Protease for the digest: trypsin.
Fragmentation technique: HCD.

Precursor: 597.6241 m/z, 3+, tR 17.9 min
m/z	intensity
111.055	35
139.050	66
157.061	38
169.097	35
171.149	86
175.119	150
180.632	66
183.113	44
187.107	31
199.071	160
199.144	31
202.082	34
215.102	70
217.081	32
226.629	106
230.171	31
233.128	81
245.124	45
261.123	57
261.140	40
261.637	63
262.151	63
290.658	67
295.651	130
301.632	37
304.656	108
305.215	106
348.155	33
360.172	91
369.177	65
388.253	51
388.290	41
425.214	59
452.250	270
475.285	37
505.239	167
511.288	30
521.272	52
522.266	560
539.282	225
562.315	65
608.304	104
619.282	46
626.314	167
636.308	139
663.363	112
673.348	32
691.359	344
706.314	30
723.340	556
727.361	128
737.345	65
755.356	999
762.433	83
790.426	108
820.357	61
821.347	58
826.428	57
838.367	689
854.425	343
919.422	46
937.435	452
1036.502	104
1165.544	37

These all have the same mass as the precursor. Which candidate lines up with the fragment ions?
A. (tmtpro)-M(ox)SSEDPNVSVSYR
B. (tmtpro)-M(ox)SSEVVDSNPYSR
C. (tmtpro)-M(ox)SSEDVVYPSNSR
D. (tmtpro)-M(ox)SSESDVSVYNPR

B, peptide (tmtpro)-M(ox)SSEVVDSNPYSR. Ion types: b and y; matched: 8 for A, 16 for B, 9 for C and 7 for D.

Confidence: almost certain
Annotated peaks: b4 at 755.356, y7 at 838.367, y4 at 522.266, y6 at 723.340, y8 at 937.435, b4-CH4SO at 691.359, b5 at 854.425, b1 at 452.250, b2 at 539.282, y4-NH3 at 505.239, b3 at 626.314, int SE-H2O at 199.071, y1 at 175.119, y5 at 636.308, a4 at 727.361, b5-CH4SO at 790.426, whole tag at 305.215, b3-H2O at 608.304, y9 at 1036.502, int VV-CO at 171.149, int PY-CO at 233.128, int VD at 215.102, b3-CH4SO at 562.315, b4-H2O at 737.345, y2 at 262.151, y4++ at 261.637, y7-H2O at 820.357, y3 at 425.214, y7-NH3 at 821.347, a5 at 826.428, int PY at 261.123, b2-H2O at 521.272, y8-H2O at 919.422, y5-NH3 at 619.282, y2-NH3 at 245.124, y10 at 1165.544, b2-CH4SO at 475.285, int SN at 202.082, int PYS at 348.155, int SE at 217.081, int VD-CO at 187.107, int VV at 199.144, y6-NH3 at 706.314, a2 at 511.288